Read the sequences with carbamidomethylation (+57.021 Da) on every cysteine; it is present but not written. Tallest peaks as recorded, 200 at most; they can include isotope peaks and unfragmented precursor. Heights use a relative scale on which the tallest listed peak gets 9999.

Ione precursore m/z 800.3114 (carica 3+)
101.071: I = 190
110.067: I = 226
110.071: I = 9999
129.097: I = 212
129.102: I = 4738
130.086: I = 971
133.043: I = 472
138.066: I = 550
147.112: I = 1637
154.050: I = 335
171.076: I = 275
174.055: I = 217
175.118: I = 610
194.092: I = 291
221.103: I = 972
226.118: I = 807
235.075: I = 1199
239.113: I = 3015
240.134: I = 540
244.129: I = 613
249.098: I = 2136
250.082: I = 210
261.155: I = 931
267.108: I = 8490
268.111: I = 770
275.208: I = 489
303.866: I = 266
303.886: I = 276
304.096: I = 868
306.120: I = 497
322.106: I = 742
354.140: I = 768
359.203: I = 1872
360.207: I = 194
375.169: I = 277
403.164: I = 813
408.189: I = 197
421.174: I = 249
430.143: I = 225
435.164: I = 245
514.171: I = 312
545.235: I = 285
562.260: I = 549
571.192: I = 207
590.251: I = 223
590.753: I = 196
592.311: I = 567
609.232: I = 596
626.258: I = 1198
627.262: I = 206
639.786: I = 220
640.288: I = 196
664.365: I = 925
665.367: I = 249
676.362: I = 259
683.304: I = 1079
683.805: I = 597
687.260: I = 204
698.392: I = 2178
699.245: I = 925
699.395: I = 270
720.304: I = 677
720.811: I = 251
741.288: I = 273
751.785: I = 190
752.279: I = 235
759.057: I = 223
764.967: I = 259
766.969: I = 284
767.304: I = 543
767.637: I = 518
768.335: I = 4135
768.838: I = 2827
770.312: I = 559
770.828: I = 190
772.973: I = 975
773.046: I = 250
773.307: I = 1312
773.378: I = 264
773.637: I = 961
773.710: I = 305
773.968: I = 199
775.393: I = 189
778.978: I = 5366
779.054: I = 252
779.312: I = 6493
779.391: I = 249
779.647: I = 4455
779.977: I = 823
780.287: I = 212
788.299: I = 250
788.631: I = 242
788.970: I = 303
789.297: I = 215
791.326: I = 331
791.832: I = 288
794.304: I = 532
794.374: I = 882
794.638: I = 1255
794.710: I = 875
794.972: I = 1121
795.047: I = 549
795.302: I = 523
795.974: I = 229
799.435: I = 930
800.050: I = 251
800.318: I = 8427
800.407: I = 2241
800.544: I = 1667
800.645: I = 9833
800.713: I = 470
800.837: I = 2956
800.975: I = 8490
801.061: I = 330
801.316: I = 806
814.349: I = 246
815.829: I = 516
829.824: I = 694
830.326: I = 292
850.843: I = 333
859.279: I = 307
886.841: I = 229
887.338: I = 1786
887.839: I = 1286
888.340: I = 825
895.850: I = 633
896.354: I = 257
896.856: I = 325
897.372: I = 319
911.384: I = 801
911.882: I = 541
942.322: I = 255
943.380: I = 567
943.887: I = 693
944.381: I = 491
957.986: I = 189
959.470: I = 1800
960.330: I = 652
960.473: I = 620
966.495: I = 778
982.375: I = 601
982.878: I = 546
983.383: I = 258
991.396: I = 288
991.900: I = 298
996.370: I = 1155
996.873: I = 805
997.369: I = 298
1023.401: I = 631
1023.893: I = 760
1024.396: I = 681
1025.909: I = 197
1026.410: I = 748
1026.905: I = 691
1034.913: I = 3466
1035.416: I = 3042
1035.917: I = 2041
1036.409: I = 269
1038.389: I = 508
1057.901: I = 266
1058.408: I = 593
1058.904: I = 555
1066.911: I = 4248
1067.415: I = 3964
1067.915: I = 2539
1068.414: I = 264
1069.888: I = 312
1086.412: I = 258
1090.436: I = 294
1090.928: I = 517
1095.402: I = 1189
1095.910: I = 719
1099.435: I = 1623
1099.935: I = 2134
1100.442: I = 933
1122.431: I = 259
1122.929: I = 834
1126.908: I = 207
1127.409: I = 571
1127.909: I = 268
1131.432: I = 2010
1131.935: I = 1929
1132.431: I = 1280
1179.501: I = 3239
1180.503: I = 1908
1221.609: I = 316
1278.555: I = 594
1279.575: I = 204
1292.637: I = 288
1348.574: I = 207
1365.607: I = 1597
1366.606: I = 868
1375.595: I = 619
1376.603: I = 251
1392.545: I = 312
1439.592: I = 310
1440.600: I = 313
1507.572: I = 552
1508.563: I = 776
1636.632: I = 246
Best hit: HESCGQCTPCREGVDW[+31.9898]M[+15.9949]NK (fairly high)
Modified residues: dioxidation on W16 and oxidation on M17
Mass error: -3.0 ppm
Share of listed intensity explained: 52%
Cleavages seen: 16 of 18
Taxon: Homo sapiens
Precursor neutral mass: 2397.912 Da
Residues whose order the peaks leave open: P9-R11
Fragment annotation: 147.112 [y1]; 261.155 [y2]; 408.189 [y3]; 626.258 [y4]; 741.288 [y5]; 897.372 [y7]; 1026.410 [y8]; 1439.592 [y11]; 720.304 [y11 2+]; 770.828 [y12 2+]; 850.843 [y13 2+]; 943.380 [y15 2+]; 1023.401 [y16 2+]; 1066.911 [y17 2+]; 1131.432 [y18 2+]; 267.108 [b2]; 354.140 [b3]; 514.171 [b4]; 571.192 [b5]; 699.245 [b6]; 859.279 [b7]; 430.143 [b7 2+]; 960.330 [b8]; 687.260 [b11 2+]; 751.785 [b12 2+]; 780.287 [b13 2+]; 829.824 [b14 2+]; 887.338 [b15 2+]; 996.370 [b16 2+]; 1069.888 [b17 2+]; 1126.908 [b18 2+]; 129.102 [y1-H2O]; 130.086 [y1-NH3]; 244.129 [y2-NH3]; 562.260 [y4-CH4SO]; 609.232 [y4-NH3]; 1278.555 [y10-CH4SO]; 1375.595 [y11-CH4SO]; 911.384 [y15-CH4SO 2+]; 991.396 [y16-CH4SO 2+]; 1034.913 [y17-CH4SO 2+]; 1057.901 [y17-H2O 2+]; 1058.408 [y17-NH3 2+]; 1099.435 [y18-CH4SO 2+]; 1122.431 [y18-H2O 2+]; 1122.929 [y18-NH3 2+]; 249.098 [b2-H2O]; 942.322 [b8-H2O]; 239.113 [a2]; 778.978 [p-CH4SO 3+]; 794.304 [p-H2O 3+]; 794.638 [p-NH3 3+]; 101.071 [Q immonium]; 110.071 [H immonium]; 133.043 [C(cam) immonium]; 268.111 [b2 isotope]; 627.262 [y4 isotope]; 720.811 [y11 2+ isotope]; 779.312 [p-CH4SO 3+ isotope]; 779.647 [p-CH4SO 3+ 2nd isotope]; 779.977 [p-CH4SO 3+ 3rd isotope]; 794.972 [p-NH3 3+ isotope]; 795.302 [p-NH3 3+ 2nd isotope]; 830.326 [b14 2+ isotope]; 887.839 [b15 2+ isotope]; 888.340 [b15 2+ 2nd isotope]; 911.882 [y15-CH4SO 2+ isotope]; 943.887 [y15 2+ isotope]; 944.381 [y15 2+ 2nd isotope]; 991.900 [y16-CH4SO 2+ isotope]; 996.873 [b16 2+ isotope]; 997.369 [b16 2+ 2nd isotope]; 1035.416 [y17-CH4SO 2+ isotope]; 1035.917 [y17-CH4SO 2+ 2nd isotope]; 1058.904 [y17-NH3 2+ isotope]; 1067.415 [y17 2+ isotope]; 1067.915 [y17 2+ 2nd isotope]; 1068.414 [y17 2+ 3rd isotope]; 1099.935 [y18-CH4SO 2+ isotope]; 1100.442 [y18-CH4SO 2+ 2nd isotope]; 1131.935 [y18 2+ isotope]; 1132.431 [y18 2+ 2nd isotope]; 1376.603 [y11-CH4SO isotope]; 1440.600 [y11 isotope]

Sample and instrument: The sample originates from Homo sapiens. Recorded for this sample: material: right atrium biopsy; clinical group: mitral valve regurgitation; fraction: 12. Proteolysis was carried out with trypsin. Spectra from Q Exactive, fragmentation method HCD.